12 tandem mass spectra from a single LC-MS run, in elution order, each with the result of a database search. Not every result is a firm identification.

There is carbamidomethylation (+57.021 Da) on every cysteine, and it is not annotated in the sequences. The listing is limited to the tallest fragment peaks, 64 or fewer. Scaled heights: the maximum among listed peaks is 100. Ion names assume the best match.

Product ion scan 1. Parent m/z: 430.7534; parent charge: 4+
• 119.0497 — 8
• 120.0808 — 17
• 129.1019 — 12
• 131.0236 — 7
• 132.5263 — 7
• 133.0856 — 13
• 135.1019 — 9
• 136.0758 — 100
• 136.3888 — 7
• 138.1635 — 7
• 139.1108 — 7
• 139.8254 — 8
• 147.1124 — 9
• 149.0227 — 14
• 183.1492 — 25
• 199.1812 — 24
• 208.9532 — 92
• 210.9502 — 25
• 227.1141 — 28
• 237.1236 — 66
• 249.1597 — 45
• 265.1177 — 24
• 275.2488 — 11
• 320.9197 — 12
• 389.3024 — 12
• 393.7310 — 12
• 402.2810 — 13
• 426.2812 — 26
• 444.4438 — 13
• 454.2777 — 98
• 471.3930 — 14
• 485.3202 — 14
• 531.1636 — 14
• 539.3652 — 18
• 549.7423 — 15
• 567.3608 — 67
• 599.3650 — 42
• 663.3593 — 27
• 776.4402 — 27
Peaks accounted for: y1 +K 147.1124 | y3 +VR 402.2810 | y5 +NM[Oxidation] 663.3593 | y6 +L 776.4402 | b4 454.2777 | b5 +L 567.3608 | y1-H2O 129.1019 | y4-CH4SO 485.3202 | y5-CH4SO 599.3650 | b2-NH3 227.1141 | a4 426.2812 | a5 539.3652 | immonium Y 136.0758
Interpretation: SRPLLTYILNM[Oxidation]VRK (highly likely, 90%)
Formula: C77H134N22O20S
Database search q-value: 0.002

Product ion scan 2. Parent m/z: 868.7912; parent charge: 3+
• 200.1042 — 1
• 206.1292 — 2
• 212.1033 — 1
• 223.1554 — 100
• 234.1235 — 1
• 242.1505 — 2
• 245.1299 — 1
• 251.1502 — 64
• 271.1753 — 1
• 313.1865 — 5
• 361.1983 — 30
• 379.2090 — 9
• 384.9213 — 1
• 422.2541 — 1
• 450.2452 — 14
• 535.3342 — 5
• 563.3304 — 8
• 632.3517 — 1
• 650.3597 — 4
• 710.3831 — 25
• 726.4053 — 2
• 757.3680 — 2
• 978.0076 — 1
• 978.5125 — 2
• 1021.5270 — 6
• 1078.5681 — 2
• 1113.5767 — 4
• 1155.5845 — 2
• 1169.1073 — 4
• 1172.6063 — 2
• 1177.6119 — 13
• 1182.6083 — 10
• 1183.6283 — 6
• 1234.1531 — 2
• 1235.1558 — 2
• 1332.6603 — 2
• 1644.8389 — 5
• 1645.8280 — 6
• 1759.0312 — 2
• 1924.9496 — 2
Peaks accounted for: y6 710.3831 | y10 1182.6083 | y12++ +IR 726.4053 | y16++ 978.0076 | y17++ +S 1021.5270 | y19++ +AI 1113.5767 | y20++ +Q 1177.6119 | y21++ +I 1234.1531 | b2 +HI 251.1502 | b3 +Q 379.2090 | b4 +A 450.2452 | b5 +I 563.3304 | b6 +S 650.3597 | y2-NH3 271.1753 | y20-NH3++ 1169.1073 | b3-H2O 361.1983 | b6-H2O 632.3517 | a2 223.1554 | a4 422.2541 | a5 535.3342 | int QA 200.1042 | int PN 212.1033 | int IQ 242.1505 | int PF 245.1299 | int IQA 313.1865 | y16++ isotope 978.5125
Interpretation: HIQAISPNYEIRPFLDTTGYIR (highly likely, 90%)
Formula: C119H182N32O34
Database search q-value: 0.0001

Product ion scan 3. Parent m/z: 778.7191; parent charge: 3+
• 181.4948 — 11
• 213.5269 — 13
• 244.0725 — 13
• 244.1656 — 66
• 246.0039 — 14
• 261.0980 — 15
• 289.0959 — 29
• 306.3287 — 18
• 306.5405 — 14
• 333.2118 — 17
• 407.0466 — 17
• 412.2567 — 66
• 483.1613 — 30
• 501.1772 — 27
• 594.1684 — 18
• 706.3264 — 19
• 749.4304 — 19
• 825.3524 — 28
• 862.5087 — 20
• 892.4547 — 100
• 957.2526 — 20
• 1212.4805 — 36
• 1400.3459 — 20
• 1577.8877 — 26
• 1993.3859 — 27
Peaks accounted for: y2 +PK 244.1656 | y4 +PA 412.2567 | y7 +SHI 749.4304 | y8 +L 862.5087 | b7 825.3524 | b10 +EEE 1212.4805
Interpretation: RMESSAYEEEFLLSHIPAPK (highly likely, 90%)
Formula: C104H160N26O33S
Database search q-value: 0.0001

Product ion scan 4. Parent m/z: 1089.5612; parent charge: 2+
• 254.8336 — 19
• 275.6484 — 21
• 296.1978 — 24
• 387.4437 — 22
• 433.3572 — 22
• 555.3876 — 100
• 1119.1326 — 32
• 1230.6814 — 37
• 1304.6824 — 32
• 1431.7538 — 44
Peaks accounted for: y5 555.3876 | y13 1431.7538 | int PVV 296.1978
Interpretation: MTNSSLLSITSMNNEPVVIK (about even, 60%)

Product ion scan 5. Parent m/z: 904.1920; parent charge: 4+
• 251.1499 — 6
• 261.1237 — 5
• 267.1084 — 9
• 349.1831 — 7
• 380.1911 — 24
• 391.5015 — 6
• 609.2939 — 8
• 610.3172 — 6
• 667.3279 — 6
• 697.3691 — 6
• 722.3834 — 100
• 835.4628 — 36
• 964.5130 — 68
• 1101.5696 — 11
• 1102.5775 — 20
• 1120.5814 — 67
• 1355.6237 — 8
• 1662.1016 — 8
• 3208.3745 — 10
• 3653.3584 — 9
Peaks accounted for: y3 +SSR 349.1831 | y6 +PYI 722.3834 | y7 +L 835.4628 | y8 +E 964.5130 | y9 +H 1101.5696 | b6 609.2939 | int IH 251.1499 | int PY 261.1237 | int HE 267.1084 | int IHE 380.1911
Interpretation: GVISDHGYGQYFTHSTGHGIGLDIHELPYISSR (about even, 60%)

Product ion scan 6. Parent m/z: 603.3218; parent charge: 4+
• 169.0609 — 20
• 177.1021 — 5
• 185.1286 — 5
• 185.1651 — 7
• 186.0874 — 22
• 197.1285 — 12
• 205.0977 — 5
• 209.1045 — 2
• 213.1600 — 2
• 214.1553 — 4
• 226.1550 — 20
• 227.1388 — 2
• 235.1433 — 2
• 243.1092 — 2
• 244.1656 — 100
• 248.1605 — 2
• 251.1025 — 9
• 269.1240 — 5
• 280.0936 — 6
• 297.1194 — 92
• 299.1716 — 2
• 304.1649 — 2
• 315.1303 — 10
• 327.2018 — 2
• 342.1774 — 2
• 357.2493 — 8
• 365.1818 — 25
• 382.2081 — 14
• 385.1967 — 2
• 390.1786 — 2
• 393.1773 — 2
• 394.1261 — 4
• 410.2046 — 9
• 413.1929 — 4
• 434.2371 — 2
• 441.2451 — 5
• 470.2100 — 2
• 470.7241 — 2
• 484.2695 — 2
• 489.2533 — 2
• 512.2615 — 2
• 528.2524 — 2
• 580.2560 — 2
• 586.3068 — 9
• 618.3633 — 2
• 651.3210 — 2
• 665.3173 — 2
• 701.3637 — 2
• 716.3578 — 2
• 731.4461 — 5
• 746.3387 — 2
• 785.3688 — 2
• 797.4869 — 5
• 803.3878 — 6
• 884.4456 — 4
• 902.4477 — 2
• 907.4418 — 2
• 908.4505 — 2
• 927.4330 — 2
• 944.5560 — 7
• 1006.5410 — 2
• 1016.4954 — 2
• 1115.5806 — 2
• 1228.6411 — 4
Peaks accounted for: y2 +PK 244.1656 | y3 +L 357.2493 | y7 797.4869 | y8 +F 944.5560 | b3 +EGQ 315.1303 | y2-H2O 226.1550 | y2-NH3 227.1388 | b2-H2O 169.0609 | b3-H2O 297.1194 | b4-H2O 410.2046 | int GF-CO 177.1021 | int IV-CO 185.1651 | int GQ 186.0874 | int GF 205.0977 | int AH 209.1045 | int IV 213.1600 | int NQ 243.1092 | int GQI 299.1716 | int VGF 304.1649 | int QVV 327.2018 | int NQV 342.1774 | int FNQ 390.1786 | int GFAH 413.1929 | int NQVV 441.2451
Interpretation: EGQIVGFAHGFSVHFNQVVLPK (less likely, 30%); EGQIVGFAHGFSVHFNQVVIPK (less likely, 30%)
I/L variants: identical fragment masses.

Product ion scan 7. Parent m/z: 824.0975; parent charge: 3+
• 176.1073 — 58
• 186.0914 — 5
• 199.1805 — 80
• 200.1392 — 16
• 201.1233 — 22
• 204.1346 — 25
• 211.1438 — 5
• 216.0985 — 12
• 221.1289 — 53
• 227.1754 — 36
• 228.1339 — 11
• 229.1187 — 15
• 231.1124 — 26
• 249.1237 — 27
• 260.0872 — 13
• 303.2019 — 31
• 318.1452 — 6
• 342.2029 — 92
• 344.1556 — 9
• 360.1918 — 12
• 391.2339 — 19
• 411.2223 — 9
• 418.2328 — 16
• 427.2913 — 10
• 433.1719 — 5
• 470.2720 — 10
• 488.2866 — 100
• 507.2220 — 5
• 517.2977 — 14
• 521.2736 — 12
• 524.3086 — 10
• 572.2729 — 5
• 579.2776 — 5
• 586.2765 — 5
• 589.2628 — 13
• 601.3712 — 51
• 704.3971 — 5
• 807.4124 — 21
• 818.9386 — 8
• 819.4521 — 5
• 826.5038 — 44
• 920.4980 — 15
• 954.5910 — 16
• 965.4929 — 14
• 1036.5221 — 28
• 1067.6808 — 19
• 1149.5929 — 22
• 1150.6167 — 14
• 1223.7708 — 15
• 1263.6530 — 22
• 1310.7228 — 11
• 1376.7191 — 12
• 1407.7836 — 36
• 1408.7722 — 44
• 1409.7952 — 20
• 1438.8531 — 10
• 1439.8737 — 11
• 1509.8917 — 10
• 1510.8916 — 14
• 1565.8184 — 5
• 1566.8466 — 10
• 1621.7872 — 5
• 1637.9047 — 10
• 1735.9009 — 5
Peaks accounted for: y3 +PFK 391.2339 | y4 +P 488.2866 | y5 +I 601.3712 | y11 1310.7228 | y12 +P 1407.7836 | y12++ 704.3971 | y15++ +AGT 818.9386 | b2 +FT 249.1237 | b2-H2O 231.1124 | b3-H2O 318.1452 | b4-H2O 433.1719 | b6-H2O 589.2628 | a2 221.1289 | int SDG 260.0872
Interpretation: FTSDGVNIAGTPPPRPFDIPPFK (highly likely, 90%)
Formula: C116H172N28O32
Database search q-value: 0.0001

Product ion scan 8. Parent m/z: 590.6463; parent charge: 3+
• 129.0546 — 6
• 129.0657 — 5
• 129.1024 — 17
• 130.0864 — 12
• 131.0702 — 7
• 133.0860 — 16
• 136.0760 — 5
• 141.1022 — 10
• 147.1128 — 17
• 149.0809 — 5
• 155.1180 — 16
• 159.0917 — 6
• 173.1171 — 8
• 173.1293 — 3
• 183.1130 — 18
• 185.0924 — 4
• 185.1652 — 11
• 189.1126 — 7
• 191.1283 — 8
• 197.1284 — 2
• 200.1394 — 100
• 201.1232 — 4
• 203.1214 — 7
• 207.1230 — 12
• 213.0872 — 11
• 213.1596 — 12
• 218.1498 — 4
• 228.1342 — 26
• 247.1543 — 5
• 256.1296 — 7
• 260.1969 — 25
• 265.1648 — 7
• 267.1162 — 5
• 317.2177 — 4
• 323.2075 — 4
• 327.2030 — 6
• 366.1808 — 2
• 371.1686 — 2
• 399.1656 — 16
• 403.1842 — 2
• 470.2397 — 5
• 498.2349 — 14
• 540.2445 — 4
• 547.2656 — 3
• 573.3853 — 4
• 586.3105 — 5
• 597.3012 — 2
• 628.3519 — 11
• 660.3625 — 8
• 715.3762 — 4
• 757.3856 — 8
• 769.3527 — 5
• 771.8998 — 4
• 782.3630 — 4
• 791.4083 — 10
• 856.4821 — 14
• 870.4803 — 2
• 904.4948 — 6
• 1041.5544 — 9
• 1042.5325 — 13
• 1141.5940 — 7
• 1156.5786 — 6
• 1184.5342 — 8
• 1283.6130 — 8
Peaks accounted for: y1 +K 147.1128 | y2 +L 260.1969 | y5 +RED 660.3625 | y6 +M 791.4083 | y7 +I 904.4948 | y8 +H 1041.5544 | y9 +D 1156.5786 | y13++ 771.8998 | b2 +NI 228.1342 | b3 +V 327.2030 | y1-H2O 129.1024 | y1-NH3 130.0864 | b10-NH3++ 547.2656 | a2 200.1394 | int SSID 403.1842
Interpretation: NIVSSIDHIMREDLK (almost certain, 99%)
Formula: C75H128N22O25S
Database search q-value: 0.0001

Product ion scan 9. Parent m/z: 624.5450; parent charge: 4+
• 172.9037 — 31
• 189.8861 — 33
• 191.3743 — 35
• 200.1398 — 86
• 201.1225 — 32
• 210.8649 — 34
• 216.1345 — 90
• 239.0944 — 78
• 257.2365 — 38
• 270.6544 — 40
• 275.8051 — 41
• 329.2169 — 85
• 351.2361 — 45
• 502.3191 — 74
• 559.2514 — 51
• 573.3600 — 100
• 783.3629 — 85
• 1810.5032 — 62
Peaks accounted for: y4 502.3191 | y5 +A 573.3600 | b2 +SK 216.1345 | b3 +I 329.2169
Interpretation: SKIPDDQNFNDEEENFAELLK (about even, 60%)

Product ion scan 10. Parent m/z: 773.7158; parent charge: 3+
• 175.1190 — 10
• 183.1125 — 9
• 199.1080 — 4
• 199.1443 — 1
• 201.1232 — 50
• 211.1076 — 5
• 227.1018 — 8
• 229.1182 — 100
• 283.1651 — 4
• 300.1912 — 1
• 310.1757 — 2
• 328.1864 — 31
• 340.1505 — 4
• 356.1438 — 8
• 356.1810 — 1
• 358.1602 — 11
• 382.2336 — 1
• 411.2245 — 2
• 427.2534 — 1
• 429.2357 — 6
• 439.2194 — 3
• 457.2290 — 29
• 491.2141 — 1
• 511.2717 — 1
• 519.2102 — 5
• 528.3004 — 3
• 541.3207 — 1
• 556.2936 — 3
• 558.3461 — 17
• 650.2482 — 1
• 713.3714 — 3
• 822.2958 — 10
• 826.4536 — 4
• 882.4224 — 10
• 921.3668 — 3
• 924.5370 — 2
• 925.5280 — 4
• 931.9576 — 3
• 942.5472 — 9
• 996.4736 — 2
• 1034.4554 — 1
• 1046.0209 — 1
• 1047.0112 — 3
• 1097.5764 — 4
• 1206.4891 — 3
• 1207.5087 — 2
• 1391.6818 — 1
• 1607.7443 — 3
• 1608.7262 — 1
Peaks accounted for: y1 +R 175.1190 | y4 +LNR 558.3461 | y8 942.5472 | y15++ 882.4224 | y16++ +V 931.9576 | y17++ +E 996.4736 | y18++ +V 1046.0209 | b2 +VE 229.1182 | b3 +V 328.1864 | b4 +E 457.2290 | b5 +V 556.2936 | y3-H2O 427.2534 | y4-NH3 541.3207 | y6-NH3 713.3714 | y7-NH3 826.4536 | y8-H2O 924.5370 | y8-NH3 925.5280 | y10-NH3 1097.5764 | y12-NH3 1391.6818 | b2-H2O 211.1076 | b3-H2O 310.1757 | b4-H2O 439.2194 | a2 201.1232 | a3 300.1912 | a4 429.2357 | a5 528.3004 | int PE-CO 199.1080 | int PE 227.1018 | int EVE-H2O 340.1505 | int PEE 356.1438 | int EVE 358.1602 | int PEEY 519.2102 | int PEEYM 650.2482
Interpretation: VEVEVPEEYMGDVIGDLNRR (highly likely, 90%)
Formula: C99H159N27O35S
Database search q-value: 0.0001

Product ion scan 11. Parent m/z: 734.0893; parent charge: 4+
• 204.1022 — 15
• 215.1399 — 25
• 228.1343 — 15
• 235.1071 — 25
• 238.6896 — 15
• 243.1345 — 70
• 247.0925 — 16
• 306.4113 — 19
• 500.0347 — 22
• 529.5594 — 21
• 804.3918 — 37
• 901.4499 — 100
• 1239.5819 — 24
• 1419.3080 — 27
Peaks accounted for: y7 901.4499 | b3 +VAG 228.1343 | b8 804.3918
Interpretation: VAGNSIDFEGLEEHFGDTNPPYFSYK (about even, 60%)

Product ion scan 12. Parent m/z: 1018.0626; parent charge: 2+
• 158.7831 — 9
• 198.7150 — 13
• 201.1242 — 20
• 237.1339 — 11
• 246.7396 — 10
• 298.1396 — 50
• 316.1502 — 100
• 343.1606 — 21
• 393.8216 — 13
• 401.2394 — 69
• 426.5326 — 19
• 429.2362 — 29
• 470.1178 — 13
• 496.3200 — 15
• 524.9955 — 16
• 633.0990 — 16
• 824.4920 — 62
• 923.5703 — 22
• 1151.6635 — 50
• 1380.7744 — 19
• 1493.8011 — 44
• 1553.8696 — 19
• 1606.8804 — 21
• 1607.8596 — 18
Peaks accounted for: y4 496.3200 | y7 +SLQ 824.4920 | y8 +V 923.5703 | y10 +NN 1151.6635 | y13 +NDI 1493.8011 | y14 +L 1606.8804 | b2 +IS 201.1242 | b3 +D 316.1502 | b4 +I 429.2362 | b3-H2O 298.1396 | a4 401.2394 | int HV 237.1339 | int LND 343.1606
Interpretation: ISDILNDINNVSLQLHVK (highly likely, 90%)
Formula: C89H151N25O29
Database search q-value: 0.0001

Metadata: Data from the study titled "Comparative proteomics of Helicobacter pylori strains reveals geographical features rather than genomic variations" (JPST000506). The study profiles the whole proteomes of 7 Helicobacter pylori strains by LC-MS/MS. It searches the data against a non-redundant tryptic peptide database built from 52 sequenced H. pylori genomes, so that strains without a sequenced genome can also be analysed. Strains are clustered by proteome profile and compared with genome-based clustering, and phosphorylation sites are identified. Sample details: organism: Helicobacter pylori. Proteins were digested with trypsin.